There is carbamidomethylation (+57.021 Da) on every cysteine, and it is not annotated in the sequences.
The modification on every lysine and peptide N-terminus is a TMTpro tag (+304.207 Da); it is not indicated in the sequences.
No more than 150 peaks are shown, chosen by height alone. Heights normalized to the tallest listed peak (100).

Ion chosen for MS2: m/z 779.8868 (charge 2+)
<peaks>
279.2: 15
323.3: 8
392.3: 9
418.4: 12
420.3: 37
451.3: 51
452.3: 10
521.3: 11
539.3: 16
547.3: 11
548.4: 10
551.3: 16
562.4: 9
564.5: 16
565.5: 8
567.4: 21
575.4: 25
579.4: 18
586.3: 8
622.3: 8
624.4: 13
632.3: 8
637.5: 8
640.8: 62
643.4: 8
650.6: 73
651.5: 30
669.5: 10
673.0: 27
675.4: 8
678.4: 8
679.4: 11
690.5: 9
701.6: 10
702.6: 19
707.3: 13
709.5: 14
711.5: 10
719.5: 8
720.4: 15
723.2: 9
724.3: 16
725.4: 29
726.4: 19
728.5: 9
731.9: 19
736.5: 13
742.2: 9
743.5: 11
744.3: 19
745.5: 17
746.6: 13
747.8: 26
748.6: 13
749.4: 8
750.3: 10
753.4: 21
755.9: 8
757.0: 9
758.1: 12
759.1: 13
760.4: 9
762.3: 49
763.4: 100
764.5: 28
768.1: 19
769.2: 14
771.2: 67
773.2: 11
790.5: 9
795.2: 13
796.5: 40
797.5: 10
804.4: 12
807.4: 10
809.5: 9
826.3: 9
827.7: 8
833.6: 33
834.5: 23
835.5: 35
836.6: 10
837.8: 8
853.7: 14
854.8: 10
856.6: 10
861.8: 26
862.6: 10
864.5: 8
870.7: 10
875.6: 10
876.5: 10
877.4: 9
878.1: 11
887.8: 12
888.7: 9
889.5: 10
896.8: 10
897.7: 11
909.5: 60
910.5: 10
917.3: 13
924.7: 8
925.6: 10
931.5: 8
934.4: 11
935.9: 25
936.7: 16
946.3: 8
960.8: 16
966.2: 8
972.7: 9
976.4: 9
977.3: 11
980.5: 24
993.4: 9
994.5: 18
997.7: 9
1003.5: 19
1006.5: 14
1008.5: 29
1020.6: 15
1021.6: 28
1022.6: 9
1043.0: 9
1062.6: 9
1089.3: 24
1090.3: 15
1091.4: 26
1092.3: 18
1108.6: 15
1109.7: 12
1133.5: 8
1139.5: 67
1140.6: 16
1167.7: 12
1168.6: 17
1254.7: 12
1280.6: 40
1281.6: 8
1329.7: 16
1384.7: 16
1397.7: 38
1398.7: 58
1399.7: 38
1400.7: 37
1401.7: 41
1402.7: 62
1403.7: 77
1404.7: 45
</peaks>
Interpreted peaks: 392.3 a1+, 420.3 b1+, 521.3 y4-NH3+, 551.3 b2+, 622.3 a3+, 764.5 b4+, 771.2 prec-H2O++, 835.5 b5+, 836.6 b5+ iso1, 909.5 y7+, 910.5 y7+ iso1, 1003.5 b6-H2O+, 1008.5 y8+, 1021.6 b6+, 1022.6 b6+ iso1, 1139.5 y9+, 1140.6 y9+ iso1, 1168.6 b7+, 1384.7 b9+
Match: DMVNAWFSER
Est. probability: 99%
Modifications: only the fixed ones
Chemical formula: C63[13C]7H104N16[15N]2O20S
Backbone bonds with an ion: 8 of 9
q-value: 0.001
Residues whose order the peaks leave open: S8-E9

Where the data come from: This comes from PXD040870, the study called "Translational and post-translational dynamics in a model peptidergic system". Source organism: Rattus norvegicus. Conditions of this sample: strain: Sprague Dawley; material: supraoptic nucleus (neuronal cell bodies); group: treatments mixed within TMT plex: control and 48 h water deprivation; fraction: 12. Enzyme: trypsin. Fragmentation: CID; instrument: Orbitrap Fusion Lumos. MS2 resolution: low (0.5 m/z tolerance).